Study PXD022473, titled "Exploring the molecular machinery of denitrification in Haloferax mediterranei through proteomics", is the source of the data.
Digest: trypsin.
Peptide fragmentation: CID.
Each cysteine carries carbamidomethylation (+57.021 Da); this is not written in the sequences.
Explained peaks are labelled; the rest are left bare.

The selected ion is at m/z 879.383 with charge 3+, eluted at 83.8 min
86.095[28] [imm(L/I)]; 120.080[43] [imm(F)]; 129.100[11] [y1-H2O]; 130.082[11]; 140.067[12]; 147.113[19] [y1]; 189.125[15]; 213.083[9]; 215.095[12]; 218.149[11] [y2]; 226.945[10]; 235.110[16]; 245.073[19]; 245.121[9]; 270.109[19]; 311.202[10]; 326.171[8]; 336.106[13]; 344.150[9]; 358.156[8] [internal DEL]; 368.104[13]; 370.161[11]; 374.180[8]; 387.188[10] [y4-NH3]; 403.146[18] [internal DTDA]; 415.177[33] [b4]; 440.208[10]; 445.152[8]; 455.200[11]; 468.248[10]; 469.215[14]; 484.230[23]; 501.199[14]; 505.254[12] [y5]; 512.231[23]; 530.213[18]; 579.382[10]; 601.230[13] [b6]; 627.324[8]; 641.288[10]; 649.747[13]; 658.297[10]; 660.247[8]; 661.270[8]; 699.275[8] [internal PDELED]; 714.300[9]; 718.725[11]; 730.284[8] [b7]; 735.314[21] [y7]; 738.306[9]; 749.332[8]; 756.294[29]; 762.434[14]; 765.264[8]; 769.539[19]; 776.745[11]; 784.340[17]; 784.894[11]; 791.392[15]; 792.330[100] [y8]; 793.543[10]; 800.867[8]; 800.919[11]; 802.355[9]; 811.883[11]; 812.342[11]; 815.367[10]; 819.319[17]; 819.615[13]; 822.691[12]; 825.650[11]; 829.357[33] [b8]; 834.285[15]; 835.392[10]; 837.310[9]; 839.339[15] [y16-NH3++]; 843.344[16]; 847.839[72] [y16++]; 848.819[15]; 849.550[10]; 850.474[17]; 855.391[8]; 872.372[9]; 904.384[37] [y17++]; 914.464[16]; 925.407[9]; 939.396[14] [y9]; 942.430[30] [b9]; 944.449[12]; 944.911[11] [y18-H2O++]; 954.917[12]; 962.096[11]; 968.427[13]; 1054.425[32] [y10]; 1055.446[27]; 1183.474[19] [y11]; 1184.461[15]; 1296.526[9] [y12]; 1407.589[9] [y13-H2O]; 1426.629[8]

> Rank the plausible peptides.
{"AEDVADEVLGPDELEDFGDDTDAAK": "98%"}

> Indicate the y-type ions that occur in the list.
y1, y2, y5, y7, y8, y9, y10, y11, y12, y16 and y17.

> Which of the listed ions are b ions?
b4, b6, b7, b8 and b9.